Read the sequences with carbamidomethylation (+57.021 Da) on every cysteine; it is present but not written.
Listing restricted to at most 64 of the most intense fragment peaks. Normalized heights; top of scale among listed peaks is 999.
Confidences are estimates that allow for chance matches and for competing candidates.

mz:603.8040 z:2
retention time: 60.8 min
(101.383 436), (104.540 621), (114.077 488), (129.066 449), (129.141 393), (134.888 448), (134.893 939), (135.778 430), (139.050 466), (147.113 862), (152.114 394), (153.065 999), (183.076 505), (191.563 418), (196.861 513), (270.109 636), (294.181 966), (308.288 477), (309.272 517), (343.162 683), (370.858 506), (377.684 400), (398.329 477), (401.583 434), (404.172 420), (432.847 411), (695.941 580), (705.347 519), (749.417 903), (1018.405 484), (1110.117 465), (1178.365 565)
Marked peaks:
147.113: y1
294.181: y2
749.417: y6
183.076: b2
270.109: b3
343.162: int(LDN)
Matches:
1. [Gln->pyro-Glu]-QASSTLDNLFK, probability 99%
Formula: C53H83N13O19
Matched intensity: 26%
Backbone bonds with an ion: 5 of 10
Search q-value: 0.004
Taxon: Mus musculus
Neutral mass: 1205.593 Da

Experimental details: organism=Mus musculus. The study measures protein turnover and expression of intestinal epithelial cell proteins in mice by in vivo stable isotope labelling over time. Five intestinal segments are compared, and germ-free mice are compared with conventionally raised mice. Digestion enzyme: trypsin. Note that fragmentation was by HCD.